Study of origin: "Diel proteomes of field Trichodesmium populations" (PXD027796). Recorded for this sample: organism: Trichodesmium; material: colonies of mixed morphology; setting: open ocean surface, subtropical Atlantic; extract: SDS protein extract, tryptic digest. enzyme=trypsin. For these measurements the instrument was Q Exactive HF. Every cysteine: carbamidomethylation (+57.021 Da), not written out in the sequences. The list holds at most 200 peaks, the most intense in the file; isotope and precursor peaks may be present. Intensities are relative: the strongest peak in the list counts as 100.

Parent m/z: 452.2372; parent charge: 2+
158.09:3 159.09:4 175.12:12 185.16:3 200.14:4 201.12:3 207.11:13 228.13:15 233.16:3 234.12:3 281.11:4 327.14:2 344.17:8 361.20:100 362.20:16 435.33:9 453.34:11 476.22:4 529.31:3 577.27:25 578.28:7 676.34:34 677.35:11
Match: NIVSEWR
Assignment confidence: weak
Other possibilities: NLVSEWR [weak]
The sequence fits with Ile and with Leu.
Precursor neutral mass: 902.460 Da
Fragment matches for the leading candidate:
* 175.12 = y1
* 361.20 = y2
* 577.27 = y4
* 676.34 = y5
* 228.13 = b2
* 158.09 = y1-NH3
* 344.17 = y2-NH3
* 200.14 = a2
* 159.09 = imm. W
* 362.20 = y2 M+1
* 578.28 = y4 M+1
* 677.35 = y5 M+1